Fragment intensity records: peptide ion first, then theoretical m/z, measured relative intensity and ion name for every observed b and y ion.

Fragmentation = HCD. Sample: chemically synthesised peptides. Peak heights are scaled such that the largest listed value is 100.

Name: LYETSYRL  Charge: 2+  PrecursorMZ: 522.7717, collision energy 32
277.155/17 = b2, 288.203/2 = y2, 406.197/2 = b3, 451.266/5 = y3, 457.224/2 = b7 2+, 466.230/4 = y7 2+, 538.298/14 = y4, 639.346/46 = y5, 768.389/100 = y6, 913.441/3 = b7,
931.452/33 = y7

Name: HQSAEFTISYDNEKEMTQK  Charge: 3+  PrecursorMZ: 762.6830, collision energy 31
147.113/51 = y1, 266.125/100 = b2, 275.171/18 = y2, 353.157/13 = b3, 376.219/27 = y3, 401.180/29 = b7 2+, 424.194/18 = b4, 501.238/16 = b9 2+, 504.245/16 = y8 2+, 507.260/27 = y4,
553.237/73 = b5, 561.758/16 = y9 2+, 636.302/40 = y5, 643.290/20 = y10 2+, 686.806/44 = y11 2+, 700.305/82 = b6, 743.348/18 = y12 2+, 764.397/33 = y6, 801.353/96 = b7, 867.406/13 = y14 2+,
890.395/11 = b15 2+, 914.437/40 = b8, 955.915/11 = b16 2+, 967.446/9 = y16 2+, 1001.469/13 = b9, 1007.483/40 = y8, 1010.962/42 = y17 2+, 1074.991/11 = y18 2+, 1122.510/51 = y9, 1279.559/11 = b11,
1285.573/38 = y10, 1372.605/67 = y11, 1485.689/16 = y12

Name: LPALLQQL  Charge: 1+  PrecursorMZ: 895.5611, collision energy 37
132.102/2 = y1, 211.144/19 = b2, 260.160/3 = y2, 282.181/100 = b3, 395.265/38 = b4, 508.349/5 = b5, 636.408/2 = b6

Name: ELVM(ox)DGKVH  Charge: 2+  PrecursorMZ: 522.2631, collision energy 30
156.077/75 = y1, 243.134/70 = b2, 255.145/17 = y2, 342.202/14 = b3, 351.666/37 = y6 2+, 401.200/100 = y7 2+, 440.262/30 = y4, 457.742/21 = y8 2+, 489.238/6 = b4, 555.289/61 = y5,
702.324/92 = y6, 801.392/55 = y7, 888.450/14 = b8, 914.476/5 = y8

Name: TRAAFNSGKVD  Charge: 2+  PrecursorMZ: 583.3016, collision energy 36
233.113/15 = y2, 258.156/6 = b2, 329.193/3 = b3, 361.208/11 = y3, 400.230/7 = b4, 467.249/7 = b9 2+, 516.783/81 = b10 2+, 547.299/17 = b5, 661.342/33 = b6, 748.374/34 = b7,
766.373/4 = y7, 805.395/100 = b8, 933.490/33 = b9